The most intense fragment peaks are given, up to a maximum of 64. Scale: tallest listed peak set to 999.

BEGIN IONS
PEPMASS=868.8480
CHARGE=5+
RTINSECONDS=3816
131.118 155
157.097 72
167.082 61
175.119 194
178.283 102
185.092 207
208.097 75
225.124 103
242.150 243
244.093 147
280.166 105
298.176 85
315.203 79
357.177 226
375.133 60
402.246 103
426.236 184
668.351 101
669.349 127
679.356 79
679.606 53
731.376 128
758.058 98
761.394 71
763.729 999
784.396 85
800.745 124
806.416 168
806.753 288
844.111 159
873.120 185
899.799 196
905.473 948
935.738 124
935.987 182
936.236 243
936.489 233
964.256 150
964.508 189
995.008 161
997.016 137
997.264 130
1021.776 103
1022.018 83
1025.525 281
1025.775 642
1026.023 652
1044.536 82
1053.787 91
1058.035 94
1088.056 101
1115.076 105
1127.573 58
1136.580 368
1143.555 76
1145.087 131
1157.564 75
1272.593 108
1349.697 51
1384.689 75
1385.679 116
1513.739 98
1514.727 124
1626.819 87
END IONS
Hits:
#1 LQDMLANLRDVDELPSLQPSVGSPSRPSSSRLPEHEINR, probability 90%
Cleavages seen: 15 of 38
Protein: Striatin (STRN, O43815)
Protein positions: 354-392
Ion assignments: 157.097 is int VG; 167.082 is int PS-18; 175.119 is y1; 185.092 is int PS; 225.124 is b2-17; 242.150 is b2; 244.093 is int QD; 280.166 is int LPS-18; 298.176 is int LPS; 357.177 is b3; 375.133 is int QDM; 402.246 is y3; 426.236 is int PSLQ; 668.351 is y5; 669.349 is y11^2; 731.376 is y20^3; 761.394 is y13^2; 763.729 is y21^3; 806.416 is y22^3; 806.753 is y22^3 M+1; 844.111 is y23^3; 873.120 is y24^3; 905.473 is y25^3; 995.008 is y18-17^2; 1044.536 is y19-17^2; 1088.056 is y20-17^2; 1136.580 is y21-17^2; 1145.087 is y21^2; 1384.689 is b12; 1513.739 is b13; 1626.819 is b14

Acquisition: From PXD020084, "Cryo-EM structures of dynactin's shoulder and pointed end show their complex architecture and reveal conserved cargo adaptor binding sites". The material is from Homo sapiens. Purified dynactin crosslinked with BS3, acetone precipitated, reduced, alkylated, Lys-C/trypsin digested; crosslinks enriched by SCX or peptide SEC fractionation; nanoLC on 50 cm EASY-Spray column, Orbitrap Fusion Lumos data-dependent acquisition. The sample: run type: fraction series; material: purified dynactin complex from brain; treatment: BS3 crosslinking; dose: 1.5 mM BS3; time: 2 hours crosslinking at 4 °C; extract: strong cation exchange crosslink enrichment; fraction: SCX fractions 22-23. Digestion of the proteins employed trypsin. Instrument for these spectra: Orbitrap Fusion Lumos.